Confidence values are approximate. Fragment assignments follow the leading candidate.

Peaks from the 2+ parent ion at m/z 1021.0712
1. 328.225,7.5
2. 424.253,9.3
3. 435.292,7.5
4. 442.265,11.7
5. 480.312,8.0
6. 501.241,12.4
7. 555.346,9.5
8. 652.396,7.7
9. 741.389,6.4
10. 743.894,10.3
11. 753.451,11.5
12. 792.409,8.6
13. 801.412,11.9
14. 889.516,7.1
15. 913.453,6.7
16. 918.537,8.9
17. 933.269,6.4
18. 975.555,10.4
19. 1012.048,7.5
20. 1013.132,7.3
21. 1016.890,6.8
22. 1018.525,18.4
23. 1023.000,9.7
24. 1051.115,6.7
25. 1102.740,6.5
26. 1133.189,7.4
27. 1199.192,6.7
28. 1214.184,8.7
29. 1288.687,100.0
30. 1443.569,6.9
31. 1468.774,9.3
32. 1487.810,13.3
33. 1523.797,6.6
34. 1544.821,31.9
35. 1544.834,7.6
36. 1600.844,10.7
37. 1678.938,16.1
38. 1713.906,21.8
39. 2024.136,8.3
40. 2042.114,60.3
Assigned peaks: y8 at 918.537 | y9 +G at 975.555 | y12 +PN(+0.98)T at 1288.687 | y14^2 +PT at 743.894 | y16 +GG at 1600.844 | y17 +L at 1713.906 | b3 +LTL at 328.225 | b6 +LGG at 555.346 | b7 +P at 652.396 | b8 +T at 753.451 | y14-18 at 1468.774 | y16-17^2 at 792.409 | b5-18 at 480.312 | precursor-18^2 at 1012.048
Best match: LTLLGGPTPN(+0.98)TGAALEFVLR
Probability: 85%
Modified residues: deamidation on N10; Molecular formula: C93H153N23O28; Calculated mass: 2040.1255 Da; Neutral mass: 2040.128 Da

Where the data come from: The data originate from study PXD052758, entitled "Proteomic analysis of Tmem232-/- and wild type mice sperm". Taxon: Mus musculus. Recorded for this sample: material: sperm from caudal epididymis; time: 8 weeks old; multiplexed genotypes: Tmem232 knockout and wild type. The enzyme used for digestion was trypsin. Mass spectrometer: timsTOF Pro. Fragments with a clear isotope pattern were recalculated as singly charged ions.